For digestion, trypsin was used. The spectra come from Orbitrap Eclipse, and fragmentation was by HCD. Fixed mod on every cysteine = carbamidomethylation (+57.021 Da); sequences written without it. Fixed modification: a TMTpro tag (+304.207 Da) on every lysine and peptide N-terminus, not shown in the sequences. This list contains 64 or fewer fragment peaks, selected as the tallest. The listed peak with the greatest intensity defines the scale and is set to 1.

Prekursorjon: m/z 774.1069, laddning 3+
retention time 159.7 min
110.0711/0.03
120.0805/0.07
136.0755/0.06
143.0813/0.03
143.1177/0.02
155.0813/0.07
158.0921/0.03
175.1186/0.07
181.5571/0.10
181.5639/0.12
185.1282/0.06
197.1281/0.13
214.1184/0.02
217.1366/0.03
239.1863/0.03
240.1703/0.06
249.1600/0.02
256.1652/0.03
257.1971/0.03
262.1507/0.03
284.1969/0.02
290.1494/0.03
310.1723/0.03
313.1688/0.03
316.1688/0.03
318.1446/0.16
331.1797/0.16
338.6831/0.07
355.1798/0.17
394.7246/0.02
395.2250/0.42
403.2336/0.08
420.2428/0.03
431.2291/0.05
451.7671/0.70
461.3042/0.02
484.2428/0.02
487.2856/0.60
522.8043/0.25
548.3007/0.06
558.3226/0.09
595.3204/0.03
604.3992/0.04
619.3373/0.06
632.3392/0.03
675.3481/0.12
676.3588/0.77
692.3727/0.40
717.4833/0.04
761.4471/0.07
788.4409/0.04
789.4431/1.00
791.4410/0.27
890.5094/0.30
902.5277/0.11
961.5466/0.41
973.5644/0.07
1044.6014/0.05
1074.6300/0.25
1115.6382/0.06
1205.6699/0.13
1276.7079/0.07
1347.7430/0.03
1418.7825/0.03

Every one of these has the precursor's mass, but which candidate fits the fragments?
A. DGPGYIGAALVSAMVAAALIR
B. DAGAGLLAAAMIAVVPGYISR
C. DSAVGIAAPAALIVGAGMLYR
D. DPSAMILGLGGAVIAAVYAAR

B: DAGAGLLAAAMIAVVPGYISR. The b and y ions that match come to 2 for A, 21 for B, 2 for C and 3 for D.

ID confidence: 99%
Labelled peaks: 136.08 is Imm-Y, 143.08 is internal-AA, 155.08 is internal-PG, 158.09 is y(1)-NH3, 175.12 is y(1), 185.13 is internal-LA, 197.13 is internal-VP, 214.12 is internal-AAA, 256.17 is internal-LAA, 262.15 is y(2), 284.20 is internal-GLL, 316.17 is internal-AMI, 318.14 is internal-PGY, 420.24 is b(1), 431.23 is internal-PGYI, 548.30 is b(3), 595.32 is y(5), 619.34 is b(4), 675.35 is y(6)-NH3, 676.36 is b(5), 692.37 is y(6), 761.45 is a(6), 789.44 is b(6), 791.44 is y(7), 890.51 is y(8), 902.53 is b(7), 961.55 is y(9), 973.56 is b(8), 1044.60 is b(9), 1074.63 is y(10), 1115.64 is b(10), 1205.67 is y(11), 1276.71 is y(12), 1347.74 is y(13), 1418.78 is y(14)